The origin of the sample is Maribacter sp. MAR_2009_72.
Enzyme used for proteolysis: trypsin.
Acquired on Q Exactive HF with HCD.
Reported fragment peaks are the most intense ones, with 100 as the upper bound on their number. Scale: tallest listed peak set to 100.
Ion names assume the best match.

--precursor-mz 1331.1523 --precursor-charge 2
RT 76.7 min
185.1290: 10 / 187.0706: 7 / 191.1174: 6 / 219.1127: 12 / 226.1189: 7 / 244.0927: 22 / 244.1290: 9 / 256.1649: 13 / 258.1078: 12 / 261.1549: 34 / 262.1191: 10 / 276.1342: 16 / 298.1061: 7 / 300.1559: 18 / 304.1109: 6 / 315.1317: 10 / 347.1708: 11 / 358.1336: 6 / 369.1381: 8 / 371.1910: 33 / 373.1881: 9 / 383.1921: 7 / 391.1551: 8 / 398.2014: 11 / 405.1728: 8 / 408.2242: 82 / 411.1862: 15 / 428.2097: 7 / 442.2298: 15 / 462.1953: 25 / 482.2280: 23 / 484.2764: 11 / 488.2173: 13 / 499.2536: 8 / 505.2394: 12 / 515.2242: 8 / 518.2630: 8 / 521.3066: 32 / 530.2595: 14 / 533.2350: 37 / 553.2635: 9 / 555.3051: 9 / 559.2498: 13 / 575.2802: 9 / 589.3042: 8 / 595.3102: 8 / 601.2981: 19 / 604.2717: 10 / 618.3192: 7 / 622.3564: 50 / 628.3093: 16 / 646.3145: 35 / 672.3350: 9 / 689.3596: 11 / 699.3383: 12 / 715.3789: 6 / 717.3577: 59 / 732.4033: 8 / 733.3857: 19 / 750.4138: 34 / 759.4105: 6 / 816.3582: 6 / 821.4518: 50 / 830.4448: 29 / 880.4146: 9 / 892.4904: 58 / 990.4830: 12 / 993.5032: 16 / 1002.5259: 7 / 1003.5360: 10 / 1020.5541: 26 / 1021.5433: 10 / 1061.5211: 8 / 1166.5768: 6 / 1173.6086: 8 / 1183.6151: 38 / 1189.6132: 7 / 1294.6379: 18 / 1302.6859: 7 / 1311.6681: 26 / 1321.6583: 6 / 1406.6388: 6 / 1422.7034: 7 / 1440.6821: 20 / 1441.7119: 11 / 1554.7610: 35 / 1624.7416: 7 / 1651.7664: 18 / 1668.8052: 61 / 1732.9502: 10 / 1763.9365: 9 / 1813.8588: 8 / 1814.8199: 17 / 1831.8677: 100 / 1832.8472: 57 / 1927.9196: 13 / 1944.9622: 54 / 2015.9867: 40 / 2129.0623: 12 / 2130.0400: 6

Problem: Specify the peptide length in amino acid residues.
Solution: Residues: 23.

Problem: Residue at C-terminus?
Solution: It is lysine (K).

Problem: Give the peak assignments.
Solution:
- y15, 1831.8677
- y3, 408.2242
- y14, 1668.8052
- b7, 717.3577
- y8, 892.4904
- y16, 1944.9622
- y5, 622.3564
- y7, 821.4518
- y17, 2015.9867
- y10, 1183.6151
- b5, 533.2350
- b6, 646.3145
- y13, 1554.7610
- y6, 750.4138
- y2, 261.1549
- int. DALA, 371.1910
- y4, 521.3066
- b8, 830.4448
- y11, 1311.6681
- y9, 1020.5541
- b4, 462.1953
- int. QD, 244.0927
- y6-NH3, 733.3857
- y14-NH3, 1651.7664
- y11-NH3, 1294.6379
- int. DAL, 300.1559
- y15-NH3, 1814.8199
- int. FQ, 276.1342
- b6-H2O, 628.3093
- b9, 993.5032
- int. ALA, 256.1649
- y16-NH3, 1927.9196
- b2, 219.1127
- int. EQ, 258.1078
- a5, 505.2394
- y18, 2129.0623
- b7-H2O, 699.3383
- a7, 689.3596
- b3, 347.1708
- int. AL, 185.1290
- int. FN, 262.1191
- int. QDA, 315.1317
- y2-NH3, 244.1290
- b5-H2O, 515.2242
- y6-H2O, 732.4033
- y15-H2O, 1813.8588
- b14-NH3, 1624.7416
- y9-H2O, 1002.5259
- y12-H2O, 1422.7034
- int. DA, 187.0706
- y10-NH3, 1166.5768
- a2, 191.1174
- int. NNE, 358.1336

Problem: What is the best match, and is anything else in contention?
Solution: AFQDALALYNNEQYQAAQTIFNK
Confidence in the match: 99%

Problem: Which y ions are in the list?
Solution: y2, y3, y4, y5, y6, y7, y8, y9, y10, y11, y13, y14, y15, y16, y17 and y18.

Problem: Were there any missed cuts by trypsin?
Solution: No.

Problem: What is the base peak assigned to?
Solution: m/z 1831.8677: y15, the last 15 residues (YNNEQYQAAQTIFNK), charge 1+.

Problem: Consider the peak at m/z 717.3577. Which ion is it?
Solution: m/z 717.3577 represents b7, namely the first 7 residues (AFQDALA), charge 1+.